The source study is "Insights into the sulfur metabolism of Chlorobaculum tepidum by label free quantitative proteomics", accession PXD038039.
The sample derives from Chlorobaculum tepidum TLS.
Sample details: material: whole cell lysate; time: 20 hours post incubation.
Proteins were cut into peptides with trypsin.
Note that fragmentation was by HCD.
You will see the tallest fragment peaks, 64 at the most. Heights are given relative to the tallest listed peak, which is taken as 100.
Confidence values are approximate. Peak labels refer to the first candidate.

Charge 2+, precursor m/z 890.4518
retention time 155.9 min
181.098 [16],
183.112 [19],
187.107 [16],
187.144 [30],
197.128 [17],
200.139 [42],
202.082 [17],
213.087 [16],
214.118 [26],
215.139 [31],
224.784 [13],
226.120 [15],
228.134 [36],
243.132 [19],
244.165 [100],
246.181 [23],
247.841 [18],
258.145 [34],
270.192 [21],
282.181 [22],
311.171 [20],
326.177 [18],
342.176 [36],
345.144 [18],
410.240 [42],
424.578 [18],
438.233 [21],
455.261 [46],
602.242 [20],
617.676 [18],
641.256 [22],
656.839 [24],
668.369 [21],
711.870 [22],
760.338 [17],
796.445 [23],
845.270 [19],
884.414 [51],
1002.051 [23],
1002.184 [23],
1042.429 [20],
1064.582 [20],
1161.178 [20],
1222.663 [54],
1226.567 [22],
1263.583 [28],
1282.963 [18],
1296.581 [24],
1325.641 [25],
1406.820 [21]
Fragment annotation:
244.165	y2
884.414	y8
1226.567	y11
1325.641	y12
228.134	b3
342.176	b4
455.261	b5
668.369	b7
438.233	b5-NH3
200.139	a3
258.145	ISG internal
Best match: AGVNIVNDISGFSFDPK - strong, 90%
Mods: none | Formula: C80H122N20O26 | Observed mass: 1778.889 Da